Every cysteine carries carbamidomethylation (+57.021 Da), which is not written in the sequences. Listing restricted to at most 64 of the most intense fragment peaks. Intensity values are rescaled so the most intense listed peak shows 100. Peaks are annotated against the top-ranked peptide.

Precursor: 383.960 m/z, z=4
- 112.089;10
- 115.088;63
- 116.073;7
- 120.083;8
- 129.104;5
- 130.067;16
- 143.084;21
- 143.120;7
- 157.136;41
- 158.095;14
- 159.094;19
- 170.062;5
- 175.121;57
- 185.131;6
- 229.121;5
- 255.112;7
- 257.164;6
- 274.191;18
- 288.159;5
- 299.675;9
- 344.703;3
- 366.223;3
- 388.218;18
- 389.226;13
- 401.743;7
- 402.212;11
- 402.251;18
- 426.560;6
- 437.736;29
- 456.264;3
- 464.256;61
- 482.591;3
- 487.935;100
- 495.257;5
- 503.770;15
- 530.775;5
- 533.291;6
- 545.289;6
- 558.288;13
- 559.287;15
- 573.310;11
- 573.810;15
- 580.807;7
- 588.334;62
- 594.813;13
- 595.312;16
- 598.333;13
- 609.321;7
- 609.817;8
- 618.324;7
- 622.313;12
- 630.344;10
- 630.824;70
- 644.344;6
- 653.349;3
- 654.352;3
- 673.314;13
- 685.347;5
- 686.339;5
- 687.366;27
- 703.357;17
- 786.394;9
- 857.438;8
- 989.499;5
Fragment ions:
- y1, 175.121
- y2, 274.191
- y3, 402.251
- y4, 588.334
- y5, 703.357
- y7^2, 503.770
- y8^3, 388.218
- y9^3, 426.560
- y10^3, 464.256
- y11^3, 487.935
- b2, 143.084
- y1-NH3, 158.095
- y2-NH3, 257.164
- y5-H2O, 685.347
- y5-NH3, 686.339
- y7-NH3, 989.499
- y7-NH3^2, 495.257
- y8-NH3^2, 573.310
- y9-NH3^2, 630.824
- y10-NH3^2, 687.366
- a2, 115.088
- int AL-CO, 157.136
- int AL, 185.131
- int LD, 229.121
- int ALDR, 456.264
- immonium R-NH3, 112.089
- immonium F, 120.083
- immonium W, 159.094
- y8-NH3^2+i, 573.810
Assignment: AALDRFRDWQVR
Estimated probability: 99%
Modified residues: none | Chemical formula: C68H105N23O18 | Matched intensity: 70% | Bonds covered: 10 of 11 | Protein: Interleukin-17 receptor A (IL17RA, Q96F46) | Species: Homo sapiens | Measured neutral mass: 1531.811 Da | Residues whose order the peaks leave open: F6-R7

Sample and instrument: The sample derives from Homo sapiens. Proteolysis was carried out with trypsin. MS/MS fragmentation: HCD.